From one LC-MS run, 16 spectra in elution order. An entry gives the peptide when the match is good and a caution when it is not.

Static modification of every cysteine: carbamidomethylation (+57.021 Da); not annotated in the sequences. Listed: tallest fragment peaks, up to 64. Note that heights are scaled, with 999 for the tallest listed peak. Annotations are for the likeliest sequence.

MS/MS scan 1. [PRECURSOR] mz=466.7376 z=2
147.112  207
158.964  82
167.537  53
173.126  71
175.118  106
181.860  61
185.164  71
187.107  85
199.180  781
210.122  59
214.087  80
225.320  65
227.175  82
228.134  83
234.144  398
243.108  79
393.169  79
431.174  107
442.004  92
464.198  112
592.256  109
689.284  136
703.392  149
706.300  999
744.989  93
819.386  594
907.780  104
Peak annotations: 706.300 y6 | 199.180 a2 | 819.386 y7 | 234.144 y2 | 147.112 y1 | 464.198 y4 | 592.256 y5 | 228.134 internal LN | 227.175 b2 | 243.108 internal NQ
Rank 1: ILNQDDSK
Posterior probability: 0.99
Modified residues: none
Mass error: -0.5 ppm
Termini: one end was not made by the enzyme
Order taken from the database: none

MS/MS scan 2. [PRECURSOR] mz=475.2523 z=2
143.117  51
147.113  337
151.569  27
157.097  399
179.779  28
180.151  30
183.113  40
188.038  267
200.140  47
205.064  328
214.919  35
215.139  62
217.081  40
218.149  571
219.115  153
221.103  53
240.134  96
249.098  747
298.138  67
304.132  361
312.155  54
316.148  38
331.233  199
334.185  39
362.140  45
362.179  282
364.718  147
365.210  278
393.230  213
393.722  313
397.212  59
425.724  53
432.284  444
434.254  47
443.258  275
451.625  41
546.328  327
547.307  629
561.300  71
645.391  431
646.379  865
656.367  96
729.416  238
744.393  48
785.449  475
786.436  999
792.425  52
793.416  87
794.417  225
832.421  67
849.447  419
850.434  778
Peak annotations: 786.436 y8-CH4SO | 646.379 y6 | 850.434 y8 | 547.307 y5 | 218.149 y2 | 432.284 y4 | 157.097 b2 | 304.132 b3 | 147.113 y1 | 205.064 internal GM(+15.99) | 393.722 y8-CH4SO^2 | 365.210 y7-CH4SO^2 | 443.258 precursor-CH4SO^2 | 729.416 y7-CH4SO | 331.233 y3 | 240.134 b3-CH4SO | 793.416 y7 | 832.421 y8-H2O | 298.138 internal VN(+0.98)T-H2O | 215.139 internal TL | 397.212 y7^2 | 425.724 y8^2 | 200.140 y2-H2O | 362.140 internal M(+15.99)VN(+0.98) | 217.081 internal N(+0.98)T | 316.148 internal VN(+0.98)T
Rank 1: VGM(+15.99)VN(+0.98)TLAK
Posterior probability: 0.90
Modified residues: oxidation on M3 and deamidation on N5
Mass error: -5.2 ppm
Order taken from the database: none

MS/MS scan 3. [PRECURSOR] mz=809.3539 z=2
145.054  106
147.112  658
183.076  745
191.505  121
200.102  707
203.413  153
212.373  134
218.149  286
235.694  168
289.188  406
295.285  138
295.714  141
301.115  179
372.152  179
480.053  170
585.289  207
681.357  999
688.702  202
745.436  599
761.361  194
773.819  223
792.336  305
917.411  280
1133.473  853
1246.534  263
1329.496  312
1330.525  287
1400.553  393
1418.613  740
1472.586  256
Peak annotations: 1133.473 y10 | 183.076 b2-NH3 | 1418.613 y13 | 200.102 b2 | 147.112 y1 | 289.188 y3 | 1400.553 b13 | 1329.496 b12 | 218.149 y2 | 917.411 y8 | 1246.534 y11 | 301.115 internal QGD | 372.152 b4
Rank 1: AQGDISENAEYEAAK, carrying a sodium ion in place of a proton (+21.982 Da) at an undetermined site
Posterior probability: 0.90

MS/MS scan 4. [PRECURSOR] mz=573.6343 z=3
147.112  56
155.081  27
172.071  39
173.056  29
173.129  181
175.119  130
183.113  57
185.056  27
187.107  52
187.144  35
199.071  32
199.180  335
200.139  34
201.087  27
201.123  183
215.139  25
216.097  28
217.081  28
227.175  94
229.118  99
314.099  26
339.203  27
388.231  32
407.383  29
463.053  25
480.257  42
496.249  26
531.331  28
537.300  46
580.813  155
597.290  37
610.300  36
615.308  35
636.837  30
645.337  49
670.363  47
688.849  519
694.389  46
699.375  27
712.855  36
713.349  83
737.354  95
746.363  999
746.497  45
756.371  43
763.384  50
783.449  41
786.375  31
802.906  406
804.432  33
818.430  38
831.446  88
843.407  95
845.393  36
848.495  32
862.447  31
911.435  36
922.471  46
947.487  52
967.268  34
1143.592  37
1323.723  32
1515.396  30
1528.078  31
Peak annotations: 746.363 y12^2 | 688.849 y11^2 | 802.906 y13^2 | 199.180 a2 | 201.123 internal LD-CO | 580.813 y9^2 | 175.119 y1 | 229.118 internal LD | 737.354 y12-H2O^2 | 227.175 b2 | 763.384 b13-H2O^2 | 645.337 y10^2 | 670.363 y5-NH3 | 537.300 y8^2 | 783.449 y6-NH3 | 1143.592 y9-NH3 | 199.071 internal SE-H2O | 217.081 internal SE
Rank 1: ILDSESSWIELNRR as its M+1 isotope
Posterior probability: 0.99
Modified residues: none
Order taken from the database: S7-R13

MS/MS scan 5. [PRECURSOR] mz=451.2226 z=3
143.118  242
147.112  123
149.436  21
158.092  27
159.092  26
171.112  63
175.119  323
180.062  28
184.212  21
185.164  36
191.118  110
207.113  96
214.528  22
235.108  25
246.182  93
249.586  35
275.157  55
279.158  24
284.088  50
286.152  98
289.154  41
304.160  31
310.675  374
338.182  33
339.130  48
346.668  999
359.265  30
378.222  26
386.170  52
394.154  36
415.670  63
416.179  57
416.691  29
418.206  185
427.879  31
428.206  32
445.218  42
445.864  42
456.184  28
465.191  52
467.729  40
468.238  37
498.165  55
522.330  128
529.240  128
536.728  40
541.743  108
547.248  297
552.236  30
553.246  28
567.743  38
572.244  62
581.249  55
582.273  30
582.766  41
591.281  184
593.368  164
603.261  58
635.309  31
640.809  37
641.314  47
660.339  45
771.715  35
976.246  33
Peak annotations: 175.119 y1 | 547.248 y4 | 143.118 a2 | 418.206 y3 | 591.281 y10^2 | 529.240 y4-H2O | 541.743 y9^2 | 286.152 y2-H2O | 171.112 b2 | 641.314 y11^2 isotope | 660.339 y5 | 445.218 precursor-H2O^3 | 582.766 y10-NH3^2 | 640.809 y11^2 | 304.160 y2 | 582.273 y10-H2O^2 | 158.092 y1-NH3
Rank 1: AVVLGVDIENER and a calcium ion in place of two protons (+37.947 Da), position not fixed by the fragments
Posterior probability: 0.90

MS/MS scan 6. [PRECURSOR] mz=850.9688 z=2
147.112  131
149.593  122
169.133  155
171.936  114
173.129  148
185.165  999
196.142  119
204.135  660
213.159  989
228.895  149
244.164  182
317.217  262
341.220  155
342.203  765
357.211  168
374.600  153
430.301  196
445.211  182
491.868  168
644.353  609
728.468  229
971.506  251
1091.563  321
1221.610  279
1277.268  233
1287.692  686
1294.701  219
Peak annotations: 185.165 a2 | 213.159 b2 | 342.203 b3 | 1287.692 y12 | 204.135 y2 | 644.353 y12^2 | 1091.563 y10 | 317.217 y3 | 728.468 y7 | 430.301 y4 | 445.211 internal PVM(+15.99)T | 147.112 y1
Rank 1: IVEAPVM(+15.99)TDGQLLIGK as its M+1 isotope
Posterior probability: 0.99
Modified residues: oxidation on M7
Order taken from the database: I1-V2, P5-V6, M7-D9, G10-L12

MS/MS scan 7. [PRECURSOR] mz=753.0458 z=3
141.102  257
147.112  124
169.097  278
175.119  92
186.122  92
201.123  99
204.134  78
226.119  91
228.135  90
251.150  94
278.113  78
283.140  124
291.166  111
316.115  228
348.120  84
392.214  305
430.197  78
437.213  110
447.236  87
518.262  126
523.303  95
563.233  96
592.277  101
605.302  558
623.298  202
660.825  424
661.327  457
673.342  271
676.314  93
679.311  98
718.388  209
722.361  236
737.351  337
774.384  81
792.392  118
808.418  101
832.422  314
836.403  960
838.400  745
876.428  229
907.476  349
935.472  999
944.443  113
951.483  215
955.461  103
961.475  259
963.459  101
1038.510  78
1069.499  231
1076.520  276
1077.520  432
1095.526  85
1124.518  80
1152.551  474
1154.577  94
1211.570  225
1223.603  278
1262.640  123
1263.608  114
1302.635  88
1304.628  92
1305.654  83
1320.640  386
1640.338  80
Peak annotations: 935.472 b9 | 836.403 b8 | 838.400 y8 | 1152.551 y12 | 661.327 y14^2 isotope | 1077.520 y11-H2O | 660.825 y14^2 | 1320.640 y14 | 907.476 a9 | 737.351 y7 | 392.214 y4 | 169.097 internal PA | 1223.603 y13 | 141.102 internal PA-CO | 722.361 b6 | 951.483 y9 | 623.298 b5 | 283.140 internal PAGG | 147.112 y1 | 291.166 y3 | 437.213 b4 | 201.123 internal SI | 251.150 b2 | 186.122 y2-H2O | 1304.628 b14 | 226.119 internal PAG | 1302.635 y14-H2O | 1095.526 y11 | 348.120 internal TMD | 1038.510 y10 | 204.134 y2
Rank 1: HIGEWVGGVPAGGSITMDVTSGK as its M+2 isotope
Posterior probability: 0.99
Modified residues: none
Order taken from the database: H1-I2, G3-E4, M17-V19

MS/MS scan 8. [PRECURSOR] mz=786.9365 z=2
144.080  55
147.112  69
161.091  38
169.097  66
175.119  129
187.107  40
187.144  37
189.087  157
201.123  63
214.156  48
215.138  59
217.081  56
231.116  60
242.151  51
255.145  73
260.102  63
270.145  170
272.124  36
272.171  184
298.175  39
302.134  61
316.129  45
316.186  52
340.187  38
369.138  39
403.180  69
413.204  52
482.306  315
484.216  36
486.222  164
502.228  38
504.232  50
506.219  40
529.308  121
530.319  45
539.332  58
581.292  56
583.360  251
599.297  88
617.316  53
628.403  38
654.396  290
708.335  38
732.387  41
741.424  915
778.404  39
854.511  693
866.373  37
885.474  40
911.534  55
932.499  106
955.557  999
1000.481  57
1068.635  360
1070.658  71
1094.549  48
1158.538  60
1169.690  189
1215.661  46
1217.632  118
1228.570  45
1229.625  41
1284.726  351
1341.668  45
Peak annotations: 955.557 y9 | 741.424 y7 | 854.511 y8 | 1068.635 y10 | 1284.726 y12 | 482.306 y4 | 654.396 y6 | 583.360 y5 | 1169.690 y11 | 272.171 y2 | 270.145 b3-H2O | 486.222 b5-H2O | 189.087 b2 | 175.119 y1 | 599.297 b6-H2O | 255.145 y2-NH3 | 403.180 b4 | 169.097 internal SV-H2O | 201.123 internal LS | 302.134 internal SVD | 215.138 internal TL | 217.081 internal DT | 617.316 b6 | 316.186 internal TLT | 504.232 b5 | 187.107 internal SV | 298.175 internal TLT-H2O | 161.091 a2 | 187.144 internal TL-CO
Rank 1: TSVDTLTLSATPIPR as its M+1 isotope
Posterior probability: 0.99
Modified residues: none
Order taken from the database: T1-S2, P12-I13

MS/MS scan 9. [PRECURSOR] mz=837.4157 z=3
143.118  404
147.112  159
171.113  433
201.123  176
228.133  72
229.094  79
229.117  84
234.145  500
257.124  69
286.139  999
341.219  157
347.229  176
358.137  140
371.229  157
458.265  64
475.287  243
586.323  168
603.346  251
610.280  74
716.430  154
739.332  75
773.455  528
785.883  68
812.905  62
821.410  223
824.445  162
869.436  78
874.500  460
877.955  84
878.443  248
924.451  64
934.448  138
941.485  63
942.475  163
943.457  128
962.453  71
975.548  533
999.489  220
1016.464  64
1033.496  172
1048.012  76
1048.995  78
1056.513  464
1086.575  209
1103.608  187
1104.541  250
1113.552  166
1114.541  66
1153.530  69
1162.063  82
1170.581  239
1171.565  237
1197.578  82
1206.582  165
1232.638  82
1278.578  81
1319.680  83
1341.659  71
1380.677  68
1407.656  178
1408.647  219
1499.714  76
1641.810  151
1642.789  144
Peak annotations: no ion series assigned
Rank 1: not identified

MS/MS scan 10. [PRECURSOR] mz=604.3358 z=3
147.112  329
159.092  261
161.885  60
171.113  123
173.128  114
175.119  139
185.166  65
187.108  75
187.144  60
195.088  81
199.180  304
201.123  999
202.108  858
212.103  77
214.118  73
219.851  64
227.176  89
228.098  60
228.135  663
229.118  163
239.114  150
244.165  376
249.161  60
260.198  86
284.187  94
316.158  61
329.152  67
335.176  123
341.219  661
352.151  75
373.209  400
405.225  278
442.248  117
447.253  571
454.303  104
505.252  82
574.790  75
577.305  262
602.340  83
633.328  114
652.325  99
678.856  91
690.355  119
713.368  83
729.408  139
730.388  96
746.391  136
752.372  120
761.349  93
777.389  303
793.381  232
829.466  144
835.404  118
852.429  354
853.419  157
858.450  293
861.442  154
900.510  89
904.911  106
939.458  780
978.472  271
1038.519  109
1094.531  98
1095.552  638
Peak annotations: 228.135 b2 | 341.219 b3 | 244.165 y2 | 147.112 y1 | 829.466 y7 | 454.303 b4 | 730.388 y6 | 678.856 y13^2 | 900.510 y8 | 602.340 y5 | 713.368 y6-NH3
Rank 1: VQLIPSSQGAVQMNLPK as its M+1 isotope
Posterior probability: 0.99
Modified residues: none
Order taken from the database: V1-Q2, P5-G9, M13-L15

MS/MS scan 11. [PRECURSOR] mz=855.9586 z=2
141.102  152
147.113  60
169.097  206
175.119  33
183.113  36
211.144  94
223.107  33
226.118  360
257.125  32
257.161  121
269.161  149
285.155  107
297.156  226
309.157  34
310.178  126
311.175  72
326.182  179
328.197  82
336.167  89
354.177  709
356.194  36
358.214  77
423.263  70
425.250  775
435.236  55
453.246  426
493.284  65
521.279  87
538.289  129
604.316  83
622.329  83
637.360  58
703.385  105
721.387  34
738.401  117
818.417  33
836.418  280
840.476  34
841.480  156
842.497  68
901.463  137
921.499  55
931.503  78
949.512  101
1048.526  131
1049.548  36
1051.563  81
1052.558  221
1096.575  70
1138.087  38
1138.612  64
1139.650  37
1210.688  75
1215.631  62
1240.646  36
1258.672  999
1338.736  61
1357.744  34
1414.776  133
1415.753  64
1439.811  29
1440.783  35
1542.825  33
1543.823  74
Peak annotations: 1258.672 y10 | 425.250 a6 | 354.177 b5 | 453.246 b6 | 226.118 b3 | 297.156 b4 | 169.097 b2 | 326.182 a5 | 141.102 a2 | 269.161 a4 | 901.463 y7 | 1414.776 y12 | 1048.526 y8 | 538.289 y4 | 310.178 y2 | 738.401 y6 | 285.155 internal GAGV | 211.144 internal PL | 336.167 b5-H2O | 521.279 internal PLFY | 622.329 internal PLFYT | 358.214 internal PLF | 423.263 y3 | 147.113 y1 | 637.360 y5 | 435.236 b6-H2O | 1240.646 y10-H2O | 721.387 y6-NH3 | 1357.744 y11 | 1542.825 y14 | 257.125 internal AGAG
Rank 1: PAGAGVPLFYTVDLYK
Posterior probability: 0.99
Modified residues: none
Mass error: -0.1 ppm
Order taken from the database: P1-A2, P7-L8

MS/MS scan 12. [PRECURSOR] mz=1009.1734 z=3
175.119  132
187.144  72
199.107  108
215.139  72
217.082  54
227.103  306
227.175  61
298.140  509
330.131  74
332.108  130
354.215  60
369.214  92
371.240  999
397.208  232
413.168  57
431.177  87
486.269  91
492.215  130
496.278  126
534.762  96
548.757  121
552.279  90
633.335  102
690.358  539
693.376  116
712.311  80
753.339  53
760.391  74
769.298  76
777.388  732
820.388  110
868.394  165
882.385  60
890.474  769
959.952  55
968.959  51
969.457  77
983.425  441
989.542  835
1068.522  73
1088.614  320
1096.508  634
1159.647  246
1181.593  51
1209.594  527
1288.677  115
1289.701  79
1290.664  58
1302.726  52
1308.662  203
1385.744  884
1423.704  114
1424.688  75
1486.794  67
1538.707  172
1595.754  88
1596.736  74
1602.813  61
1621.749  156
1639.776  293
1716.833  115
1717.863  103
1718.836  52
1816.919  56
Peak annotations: 371.240 y3 | 1385.744 y13 | 989.542 y9 | 890.474 y8 | 777.388 y7 | 1096.508 b10 | 690.358 y6 | 1209.594 b11 | 298.140 internal PEA | 983.425 b9 | 1088.614 y10 | 227.103 internal PE | 1639.776 b15 | 1159.647 y11 | 397.208 b4-H2O | 1308.662 b12 | 1538.707 b14 | 868.394 b8 | 1621.749 b15-H2O | 175.119 y1 | 492.215 b9^2 | 332.108 internal DDT | 496.278 internal PEAVV | 548.757 b10^2 | 693.376 y13^2 | 1288.677 y12 | 1716.833 y16 | 1423.704 b13 | 820.388 b15^2 | 199.107 internal TP | 633.335 y5 | 486.269 y4 | 552.279 b5 | 431.177 internal VDDT | 712.311 b6 | 969.457 b18^2 isotope | 330.131 internal VDD | 1068.522 a10 | 215.139 b2 | 187.144 a2 | 1486.794 y14 | 227.175 internal LI | 354.215 y3-NH3 | 1290.664 b12-H2O | 959.952 b18-H2O^2 | 217.082 internal DT | 1181.593 a11 | 968.959 b18^2
Rank 1: TLEAHCGVDLIVDDTPEAVVISGFDPVR as its M+1 isotope
Posterior probability: 0.99
Modified residues: only the fixed ones
Order taken from the database: T1-L2, E3-H5, G7-V8, P26-V27

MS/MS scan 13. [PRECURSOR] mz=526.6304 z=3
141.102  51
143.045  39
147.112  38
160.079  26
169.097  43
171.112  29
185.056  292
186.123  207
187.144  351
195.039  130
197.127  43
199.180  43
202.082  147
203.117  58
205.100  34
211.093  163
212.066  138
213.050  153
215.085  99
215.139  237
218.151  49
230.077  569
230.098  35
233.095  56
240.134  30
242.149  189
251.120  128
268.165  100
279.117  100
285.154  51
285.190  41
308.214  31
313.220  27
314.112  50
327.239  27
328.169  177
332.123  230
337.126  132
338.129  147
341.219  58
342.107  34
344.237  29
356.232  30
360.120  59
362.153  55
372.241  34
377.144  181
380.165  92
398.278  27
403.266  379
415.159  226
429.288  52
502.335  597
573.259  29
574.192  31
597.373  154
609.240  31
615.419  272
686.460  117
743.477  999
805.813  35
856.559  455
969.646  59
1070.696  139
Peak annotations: no ion series assigned
Rank 1: not identified

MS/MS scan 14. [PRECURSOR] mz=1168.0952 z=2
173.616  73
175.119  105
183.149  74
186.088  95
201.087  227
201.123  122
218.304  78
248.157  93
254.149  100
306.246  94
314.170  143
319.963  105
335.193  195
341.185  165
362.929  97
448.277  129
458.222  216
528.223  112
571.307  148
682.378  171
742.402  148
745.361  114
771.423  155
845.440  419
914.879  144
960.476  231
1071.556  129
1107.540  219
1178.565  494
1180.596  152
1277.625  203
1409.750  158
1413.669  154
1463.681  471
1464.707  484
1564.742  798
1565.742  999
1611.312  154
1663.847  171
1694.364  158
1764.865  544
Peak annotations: 1565.742 y14 isotope | 1564.742 y14 | 1764.865 y16 | 1178.565 y10 | 1463.681 y13 | 845.440 y7 | 960.476 y8 | 201.087 b2 | 1107.540 y9 | 458.222 b5 | 1277.625 y11 | 335.193 y3 | 682.378 y6 | 1663.847 y15 | 771.423 b8 | 571.307 b6 | 314.170 b3 | 448.277 y4 | 201.123 internal IS | 248.157 y2
Rank 1: AEISGLTVTGEVAFDYSFLSTK
Posterior probability: 0.90
Modified residues: none
Mass error: +5.5 ppm
Termini: one end was not made by the enzyme
Order taken from the database: A1-E2, S4-G5, G10-E11, S17-F18, T21-K22

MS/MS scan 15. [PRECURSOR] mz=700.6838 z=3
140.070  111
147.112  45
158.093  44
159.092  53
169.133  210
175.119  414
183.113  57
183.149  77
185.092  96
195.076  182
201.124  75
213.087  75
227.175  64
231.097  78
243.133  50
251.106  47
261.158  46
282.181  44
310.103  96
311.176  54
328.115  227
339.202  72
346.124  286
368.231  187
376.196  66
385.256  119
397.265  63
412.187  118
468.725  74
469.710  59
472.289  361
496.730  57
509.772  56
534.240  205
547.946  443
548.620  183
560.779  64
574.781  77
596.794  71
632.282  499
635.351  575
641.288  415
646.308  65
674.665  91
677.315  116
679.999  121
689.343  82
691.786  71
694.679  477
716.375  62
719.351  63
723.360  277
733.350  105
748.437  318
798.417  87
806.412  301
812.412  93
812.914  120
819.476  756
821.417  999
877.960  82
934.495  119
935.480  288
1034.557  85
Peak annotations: 821.417 y15^2 | 819.476 y7 | 635.351 y5 | 694.679 precursor-H2O^3 | 175.119 y1 | 472.289 y4 | 748.437 y6 | 935.480 y17^2 | 346.124 b3 | 723.360 y13^2 | 328.115 b3-H2O | 368.231 y3-NH3 | 812.914 y15-NH3^2 | 385.256 y3 | 185.092 internal SP | 812.412 y15-H2O^2 | 877.960 y16^2 | 231.097 b2 | 213.087 b2-H2O | 261.158 internal FI | 158.093 y1-NH3
Rank 1: ETDLPVGFIGVDALYSPIR plus a calcium ion in place of two protons (+37.947 Da), site not determined
Posterior probability: 0.90

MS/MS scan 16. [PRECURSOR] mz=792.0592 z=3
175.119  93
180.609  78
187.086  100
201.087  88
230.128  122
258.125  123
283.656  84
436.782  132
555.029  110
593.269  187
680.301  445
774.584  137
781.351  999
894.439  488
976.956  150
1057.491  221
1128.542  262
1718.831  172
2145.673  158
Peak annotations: 781.351 y7 | 894.439 y8 | 680.301 y6 | 1128.542 y10 | 1057.491 y9 | 593.269 y5 | 258.125 b2 | 230.128 a2 | 175.119 y1
Rank 1: AWAGALTSLMSGVAYLTSSEMAR as its M+1 isotope
Posterior probability: 0.80
Not ruled out: AWAGALTALM(+15.99)SGVAYLTSSEMAR as its M+1 isotope [0.10]

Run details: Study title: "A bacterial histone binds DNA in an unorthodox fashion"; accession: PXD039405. Digestion was done with trypsin. Fragmentation | HCD.